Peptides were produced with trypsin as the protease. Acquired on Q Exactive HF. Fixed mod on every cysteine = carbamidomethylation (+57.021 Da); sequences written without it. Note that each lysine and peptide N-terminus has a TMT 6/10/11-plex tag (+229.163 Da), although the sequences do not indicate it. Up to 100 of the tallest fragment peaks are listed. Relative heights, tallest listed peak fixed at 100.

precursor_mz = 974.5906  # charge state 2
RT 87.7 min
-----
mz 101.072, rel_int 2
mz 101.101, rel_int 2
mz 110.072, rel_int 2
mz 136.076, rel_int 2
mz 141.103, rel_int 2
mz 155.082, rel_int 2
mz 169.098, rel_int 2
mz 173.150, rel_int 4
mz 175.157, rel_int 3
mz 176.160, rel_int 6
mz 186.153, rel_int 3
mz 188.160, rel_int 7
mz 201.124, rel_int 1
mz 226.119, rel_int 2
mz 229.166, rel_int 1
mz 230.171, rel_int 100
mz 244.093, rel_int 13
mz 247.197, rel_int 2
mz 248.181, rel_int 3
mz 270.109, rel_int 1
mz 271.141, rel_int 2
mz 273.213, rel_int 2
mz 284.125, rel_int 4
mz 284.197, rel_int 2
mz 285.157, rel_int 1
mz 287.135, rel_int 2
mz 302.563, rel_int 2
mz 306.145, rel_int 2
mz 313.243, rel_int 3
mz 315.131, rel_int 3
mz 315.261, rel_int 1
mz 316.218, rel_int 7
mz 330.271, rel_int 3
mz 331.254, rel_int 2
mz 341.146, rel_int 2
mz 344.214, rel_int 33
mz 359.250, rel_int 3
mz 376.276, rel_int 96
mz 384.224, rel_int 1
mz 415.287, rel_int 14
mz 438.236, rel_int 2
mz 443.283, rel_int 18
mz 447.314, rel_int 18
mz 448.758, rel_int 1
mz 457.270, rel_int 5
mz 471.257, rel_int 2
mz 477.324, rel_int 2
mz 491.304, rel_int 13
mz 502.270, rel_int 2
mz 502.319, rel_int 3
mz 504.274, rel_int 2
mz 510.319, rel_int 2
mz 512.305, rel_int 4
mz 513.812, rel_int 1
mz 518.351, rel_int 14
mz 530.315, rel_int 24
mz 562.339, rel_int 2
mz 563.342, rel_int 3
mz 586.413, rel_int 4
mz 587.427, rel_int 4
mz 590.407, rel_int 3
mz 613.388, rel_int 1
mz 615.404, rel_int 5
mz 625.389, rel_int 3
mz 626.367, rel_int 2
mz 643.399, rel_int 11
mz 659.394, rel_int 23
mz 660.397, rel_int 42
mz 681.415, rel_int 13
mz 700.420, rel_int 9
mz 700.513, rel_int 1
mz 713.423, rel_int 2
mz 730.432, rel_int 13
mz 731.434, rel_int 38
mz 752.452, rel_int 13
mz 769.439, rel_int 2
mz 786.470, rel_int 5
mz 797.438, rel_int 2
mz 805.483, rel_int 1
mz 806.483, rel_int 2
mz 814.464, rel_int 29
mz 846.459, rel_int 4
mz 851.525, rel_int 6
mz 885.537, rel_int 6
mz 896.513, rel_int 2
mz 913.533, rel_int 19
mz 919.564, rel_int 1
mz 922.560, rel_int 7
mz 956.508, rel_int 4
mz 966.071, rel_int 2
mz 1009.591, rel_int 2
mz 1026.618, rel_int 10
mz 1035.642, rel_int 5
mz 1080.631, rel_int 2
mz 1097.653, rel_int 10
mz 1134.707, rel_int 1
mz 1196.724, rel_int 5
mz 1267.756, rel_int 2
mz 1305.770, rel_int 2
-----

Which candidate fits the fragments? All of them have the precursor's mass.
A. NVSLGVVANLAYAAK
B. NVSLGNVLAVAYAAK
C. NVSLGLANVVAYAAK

NVSLGNVLAVAYAAK, candidate B. Match counts for b and y ions: 13 for A, 21 for B and 15 for C.

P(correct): 99%
Peaks accounted for:
376.276 y1
447.314 y2
518.351 y3
681.415 y4
752.452 y5
851.525 y6
922.560 y7
1035.642 y8
1134.707 y9
1305.770 y11
344.214 b1
443.283 b2
530.315 b3
643.399 b4
700.420 b5
814.464 b6
913.533 b7
1026.618 b8
1097.653 b9
1196.724 b10
1267.756 b11
359.250 y1-NH3
512.305 b3-H2O
625.389 b4-H2O
626.367 b4-NH3
797.438 b6-NH3
896.513 b7-NH3
1009.591 b8-NH3
1080.631 b9-NH3
316.218 a1
415.287 a2
502.319 a3
615.404 a4
786.470 a6
885.537 a7
966.071 precursor-NH3^2
201.124 SL internal
271.141 GNV internal
284.197 VLA internal
285.157 LGN internal
306.145 AYA internal
384.224 LGNV internal
136.076 imm(Y)
230.171 intact tag